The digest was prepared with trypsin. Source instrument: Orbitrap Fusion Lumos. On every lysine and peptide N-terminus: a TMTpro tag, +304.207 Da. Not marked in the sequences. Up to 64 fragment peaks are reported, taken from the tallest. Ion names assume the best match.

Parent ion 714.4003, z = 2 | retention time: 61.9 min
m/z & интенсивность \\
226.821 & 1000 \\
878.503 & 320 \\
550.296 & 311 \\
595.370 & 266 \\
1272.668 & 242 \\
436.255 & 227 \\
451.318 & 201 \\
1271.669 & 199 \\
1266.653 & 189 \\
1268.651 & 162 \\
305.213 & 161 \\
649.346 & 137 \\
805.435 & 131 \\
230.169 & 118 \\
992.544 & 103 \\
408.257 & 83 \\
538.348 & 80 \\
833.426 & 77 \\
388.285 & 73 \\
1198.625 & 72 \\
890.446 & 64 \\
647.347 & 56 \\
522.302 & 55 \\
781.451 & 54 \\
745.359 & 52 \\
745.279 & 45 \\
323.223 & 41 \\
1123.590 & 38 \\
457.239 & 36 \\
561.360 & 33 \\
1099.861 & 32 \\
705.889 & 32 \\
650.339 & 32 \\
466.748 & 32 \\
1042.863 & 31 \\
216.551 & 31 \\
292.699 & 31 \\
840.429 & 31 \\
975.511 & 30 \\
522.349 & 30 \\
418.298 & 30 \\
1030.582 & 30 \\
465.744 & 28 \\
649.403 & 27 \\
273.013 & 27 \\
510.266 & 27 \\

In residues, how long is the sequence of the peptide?
7 residues long.

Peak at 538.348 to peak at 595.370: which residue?
Observed 57.022, residue mass 57.021, matched to glycine (G).

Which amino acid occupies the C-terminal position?
K (lysine).

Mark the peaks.
y1 (451.318), y2 (538.348), y3 (595.370), y4 (781.451), y5 (878.503), y6 (992.544), b1 (436.255), b2 (550.296), b3 (647.347), b4 (833.426), b5 (890.446), y6-NH3 (975.511), a1 (408.257), a2 (522.302), a4 (805.435), parent-NH3 2+ (705.889), cleaved tag (305.213)

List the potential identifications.
MNPWGSK
Confidence in the match: 99%

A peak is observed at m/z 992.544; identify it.
The m/z 992.544 peak is y6, meaning the last 6 residues (NPWGSK), charge 1+.

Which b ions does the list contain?
b1, b2, b3, b4 and b5.

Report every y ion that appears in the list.
y1, y2, y3, y4, y5 and y6.